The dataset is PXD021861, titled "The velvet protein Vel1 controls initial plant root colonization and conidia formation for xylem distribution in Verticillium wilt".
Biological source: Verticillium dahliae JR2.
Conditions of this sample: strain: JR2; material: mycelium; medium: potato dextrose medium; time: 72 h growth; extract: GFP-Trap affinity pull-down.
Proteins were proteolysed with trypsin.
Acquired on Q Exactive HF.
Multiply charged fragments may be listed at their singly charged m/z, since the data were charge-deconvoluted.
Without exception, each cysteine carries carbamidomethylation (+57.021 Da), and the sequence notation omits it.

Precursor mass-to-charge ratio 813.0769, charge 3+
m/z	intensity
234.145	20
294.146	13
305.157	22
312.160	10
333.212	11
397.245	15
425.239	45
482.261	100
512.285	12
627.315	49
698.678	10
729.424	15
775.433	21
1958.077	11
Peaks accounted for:
ion	m/z
b(5)	482.261
internal PPFVAD	627.315
b(4)	425.239
y(9)	775.433
y(2)	234.145
a(4)	397.245
b(3)-18	294.146
internal PPFVA	512.285
y(3)	333.212
b(3)	312.160
Putative peptide: (pyro)-QTVLGM(ox)PPFVADFLM(ox)GGVSAAVSK (0.90)
PTMs: cyclisation to pyroglutamate on the N-terminus, oxidation on M6 and oxidation on M15 | Elemental formula: C110H173N25O33S2 | Monoisotopic mass: 2436.2069 Da | Precursor mass error: +0.8 ppm | Share of listed intensity explained: 84% | Bonds covered: 6 of 23 | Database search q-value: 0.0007 | From protein: ADP/ATP translocase (BJF96_g4084, A0A2J8CXR0) | Protein positions: 6-29 | Organism: Verticillium dahliae | Residues the ladder does not order: Q1-V3, M6-M15, G16-A21, S23-K24